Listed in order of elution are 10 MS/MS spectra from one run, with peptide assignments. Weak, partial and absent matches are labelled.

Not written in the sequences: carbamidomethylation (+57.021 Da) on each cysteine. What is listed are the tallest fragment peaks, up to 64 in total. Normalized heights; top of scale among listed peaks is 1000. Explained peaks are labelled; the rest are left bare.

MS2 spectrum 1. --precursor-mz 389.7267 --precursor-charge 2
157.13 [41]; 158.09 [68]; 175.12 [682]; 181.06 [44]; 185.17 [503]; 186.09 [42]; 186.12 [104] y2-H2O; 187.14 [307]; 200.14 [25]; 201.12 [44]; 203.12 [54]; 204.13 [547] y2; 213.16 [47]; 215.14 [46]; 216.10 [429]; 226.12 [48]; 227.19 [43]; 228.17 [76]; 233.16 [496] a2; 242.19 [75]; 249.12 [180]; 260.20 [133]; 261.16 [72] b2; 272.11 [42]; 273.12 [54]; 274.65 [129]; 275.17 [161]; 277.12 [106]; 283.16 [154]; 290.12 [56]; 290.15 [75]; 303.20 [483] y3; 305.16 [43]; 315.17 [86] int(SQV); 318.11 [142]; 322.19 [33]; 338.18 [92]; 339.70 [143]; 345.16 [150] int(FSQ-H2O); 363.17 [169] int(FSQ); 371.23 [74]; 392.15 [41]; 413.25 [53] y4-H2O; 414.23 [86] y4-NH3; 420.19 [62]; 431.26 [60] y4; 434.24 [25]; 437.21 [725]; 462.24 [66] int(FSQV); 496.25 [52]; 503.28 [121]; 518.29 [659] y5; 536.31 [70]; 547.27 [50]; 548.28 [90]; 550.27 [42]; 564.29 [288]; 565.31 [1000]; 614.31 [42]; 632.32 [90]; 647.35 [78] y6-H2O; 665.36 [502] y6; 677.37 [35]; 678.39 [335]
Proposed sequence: IFSQVGK
How sure: highly likely, 90%
Mods: none | Mass error: +0.5 ppm

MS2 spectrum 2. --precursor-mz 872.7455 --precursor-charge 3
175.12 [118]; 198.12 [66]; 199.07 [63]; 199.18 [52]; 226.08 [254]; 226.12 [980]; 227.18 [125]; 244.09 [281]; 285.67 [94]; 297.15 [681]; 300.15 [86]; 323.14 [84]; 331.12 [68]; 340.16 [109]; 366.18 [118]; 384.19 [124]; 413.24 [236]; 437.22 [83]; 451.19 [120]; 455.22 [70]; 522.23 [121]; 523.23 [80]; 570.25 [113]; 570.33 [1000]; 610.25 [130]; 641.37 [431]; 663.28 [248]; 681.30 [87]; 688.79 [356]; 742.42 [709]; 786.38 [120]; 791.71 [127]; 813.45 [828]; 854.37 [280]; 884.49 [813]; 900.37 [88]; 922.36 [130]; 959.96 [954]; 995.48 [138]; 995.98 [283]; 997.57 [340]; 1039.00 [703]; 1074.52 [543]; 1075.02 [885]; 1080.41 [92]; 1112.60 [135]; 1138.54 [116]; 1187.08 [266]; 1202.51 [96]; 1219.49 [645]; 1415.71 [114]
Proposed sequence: unknown

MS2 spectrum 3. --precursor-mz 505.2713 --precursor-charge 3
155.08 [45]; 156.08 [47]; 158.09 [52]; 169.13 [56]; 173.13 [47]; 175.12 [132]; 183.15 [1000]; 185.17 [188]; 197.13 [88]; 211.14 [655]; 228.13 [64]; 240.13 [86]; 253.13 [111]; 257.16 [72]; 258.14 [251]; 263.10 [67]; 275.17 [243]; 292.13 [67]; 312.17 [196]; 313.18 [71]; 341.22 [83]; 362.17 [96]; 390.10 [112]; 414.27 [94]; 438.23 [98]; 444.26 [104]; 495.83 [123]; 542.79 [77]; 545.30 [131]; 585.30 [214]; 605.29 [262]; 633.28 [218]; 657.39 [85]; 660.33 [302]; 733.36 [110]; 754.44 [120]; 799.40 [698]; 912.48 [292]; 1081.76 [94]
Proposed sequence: not identified

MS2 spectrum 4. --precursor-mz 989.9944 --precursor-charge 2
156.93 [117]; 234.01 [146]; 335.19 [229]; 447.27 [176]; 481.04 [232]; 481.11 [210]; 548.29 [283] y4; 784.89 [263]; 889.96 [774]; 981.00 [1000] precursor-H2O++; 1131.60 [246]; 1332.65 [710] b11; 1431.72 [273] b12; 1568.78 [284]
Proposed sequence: RKSSYAPYNHQVEMLR
How sure: less likely, 30%

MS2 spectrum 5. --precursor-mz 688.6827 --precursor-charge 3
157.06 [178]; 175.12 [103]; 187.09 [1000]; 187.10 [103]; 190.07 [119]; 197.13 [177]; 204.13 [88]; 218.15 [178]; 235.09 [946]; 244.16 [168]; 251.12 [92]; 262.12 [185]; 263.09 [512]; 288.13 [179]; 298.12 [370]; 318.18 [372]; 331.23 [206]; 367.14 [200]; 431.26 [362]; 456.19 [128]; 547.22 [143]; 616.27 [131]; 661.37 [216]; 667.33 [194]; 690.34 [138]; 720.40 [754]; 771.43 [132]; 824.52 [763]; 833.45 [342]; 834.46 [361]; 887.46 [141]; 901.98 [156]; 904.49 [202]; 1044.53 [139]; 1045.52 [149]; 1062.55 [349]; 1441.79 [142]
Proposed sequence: no peptide assigned

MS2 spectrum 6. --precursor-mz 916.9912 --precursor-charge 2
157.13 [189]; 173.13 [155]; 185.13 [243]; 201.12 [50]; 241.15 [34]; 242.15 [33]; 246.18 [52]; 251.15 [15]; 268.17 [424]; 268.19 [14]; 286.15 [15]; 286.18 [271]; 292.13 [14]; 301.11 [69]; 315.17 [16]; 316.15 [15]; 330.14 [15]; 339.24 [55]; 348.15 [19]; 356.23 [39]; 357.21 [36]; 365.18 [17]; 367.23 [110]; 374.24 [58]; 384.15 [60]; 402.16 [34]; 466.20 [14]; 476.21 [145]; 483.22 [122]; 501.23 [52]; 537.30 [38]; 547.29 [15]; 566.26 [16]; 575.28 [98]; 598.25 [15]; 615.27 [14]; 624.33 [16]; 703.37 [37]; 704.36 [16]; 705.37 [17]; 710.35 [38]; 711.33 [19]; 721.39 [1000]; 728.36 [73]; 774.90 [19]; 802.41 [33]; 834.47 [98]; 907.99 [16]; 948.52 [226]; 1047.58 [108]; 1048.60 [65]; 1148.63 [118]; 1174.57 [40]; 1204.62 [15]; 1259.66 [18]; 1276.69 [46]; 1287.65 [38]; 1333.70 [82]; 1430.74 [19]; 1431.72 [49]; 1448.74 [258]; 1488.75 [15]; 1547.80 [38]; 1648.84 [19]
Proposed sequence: unassigned
A peptide near this m/z would explain some peaks: AITVNGQTVNIPSYQVK [z=2] - 185.13 b2 | 246.18 y2 | 286.18 b3 | 374.24 y3 | 537.30 y4 | 624.33 y5 | 721.39 y6 | 834.47 y7 | 948.52 y8 | 1148.63 y10 | 1276.69 y11 | 1333.70 y12

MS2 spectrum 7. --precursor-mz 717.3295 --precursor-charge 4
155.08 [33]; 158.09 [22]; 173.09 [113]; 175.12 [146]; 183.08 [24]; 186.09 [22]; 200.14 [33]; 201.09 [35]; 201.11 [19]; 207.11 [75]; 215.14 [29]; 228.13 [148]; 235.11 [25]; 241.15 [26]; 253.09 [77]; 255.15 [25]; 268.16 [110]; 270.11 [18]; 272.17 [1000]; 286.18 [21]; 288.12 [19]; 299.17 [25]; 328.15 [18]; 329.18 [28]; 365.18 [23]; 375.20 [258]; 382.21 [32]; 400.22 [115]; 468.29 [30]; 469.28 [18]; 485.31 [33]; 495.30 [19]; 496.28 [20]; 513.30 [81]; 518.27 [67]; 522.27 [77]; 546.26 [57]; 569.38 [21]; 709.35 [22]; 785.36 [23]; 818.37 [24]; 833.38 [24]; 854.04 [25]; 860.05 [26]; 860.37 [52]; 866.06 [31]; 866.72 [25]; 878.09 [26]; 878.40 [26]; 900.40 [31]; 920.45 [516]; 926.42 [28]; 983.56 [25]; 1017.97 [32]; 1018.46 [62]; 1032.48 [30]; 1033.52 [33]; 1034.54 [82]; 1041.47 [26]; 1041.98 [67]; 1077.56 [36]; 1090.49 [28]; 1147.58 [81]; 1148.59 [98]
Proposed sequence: unknown
A peptide near this m/z would explain some peaks: ATLNLPETAFPMK [z=2] - 173.09 b2 | 286.18 b3 | 375.20 y3 | 400.22 b4 | 513.30 b5 | 522.27 y4 | 920.45 y8 | 1147.58 y10

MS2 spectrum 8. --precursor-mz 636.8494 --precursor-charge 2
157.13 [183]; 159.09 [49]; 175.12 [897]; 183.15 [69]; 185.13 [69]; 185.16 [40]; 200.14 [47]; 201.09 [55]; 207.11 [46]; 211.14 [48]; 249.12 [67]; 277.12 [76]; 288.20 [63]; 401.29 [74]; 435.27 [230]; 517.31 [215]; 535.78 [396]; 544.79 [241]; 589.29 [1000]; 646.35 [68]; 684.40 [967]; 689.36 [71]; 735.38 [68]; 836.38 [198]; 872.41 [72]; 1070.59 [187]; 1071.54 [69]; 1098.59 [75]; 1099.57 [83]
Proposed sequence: none found

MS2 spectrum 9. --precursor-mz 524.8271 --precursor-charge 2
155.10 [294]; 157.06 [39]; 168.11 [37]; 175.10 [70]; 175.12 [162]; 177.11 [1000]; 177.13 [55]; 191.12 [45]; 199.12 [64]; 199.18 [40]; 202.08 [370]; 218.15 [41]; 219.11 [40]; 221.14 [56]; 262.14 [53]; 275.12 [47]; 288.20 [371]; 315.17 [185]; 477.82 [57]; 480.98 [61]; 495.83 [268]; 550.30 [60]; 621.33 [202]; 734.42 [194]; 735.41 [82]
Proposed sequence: no peptide assigned

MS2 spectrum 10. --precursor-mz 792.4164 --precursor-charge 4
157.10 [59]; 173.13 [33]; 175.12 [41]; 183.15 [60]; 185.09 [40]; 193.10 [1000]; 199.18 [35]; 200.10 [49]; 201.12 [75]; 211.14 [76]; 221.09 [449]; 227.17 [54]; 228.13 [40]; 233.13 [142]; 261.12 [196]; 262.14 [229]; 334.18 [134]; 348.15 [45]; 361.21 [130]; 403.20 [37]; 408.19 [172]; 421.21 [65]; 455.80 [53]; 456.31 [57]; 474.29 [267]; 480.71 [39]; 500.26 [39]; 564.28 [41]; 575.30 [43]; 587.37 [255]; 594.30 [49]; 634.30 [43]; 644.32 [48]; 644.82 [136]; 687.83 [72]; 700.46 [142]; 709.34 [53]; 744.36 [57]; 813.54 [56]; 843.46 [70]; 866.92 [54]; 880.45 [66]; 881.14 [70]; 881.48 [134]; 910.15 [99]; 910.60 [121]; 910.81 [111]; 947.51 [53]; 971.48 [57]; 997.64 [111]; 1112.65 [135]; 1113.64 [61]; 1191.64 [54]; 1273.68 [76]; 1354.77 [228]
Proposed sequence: no confident match

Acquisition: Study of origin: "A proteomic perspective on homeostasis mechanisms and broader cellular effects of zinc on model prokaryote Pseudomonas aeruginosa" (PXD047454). Species sampled: Pseudomonas aeruginosa PAO1. Proteomic study of how zinc availability affects Pseudomonas aeruginosa, comparing cultures grown in M9 minimal medium with or without 14.2 µM added Zn2+. Strain MPAO1 and a cntM knockout unable to make the zinc-complexing metabolite pseudopaline were used, with biological triplicates analysed by both DDA and DIA. The sample: material: cells; medium: M9 minimal medium; time: 16 h (mid-log phase). Cleavage enzyme: trypsin. The instrument was Q Exactive.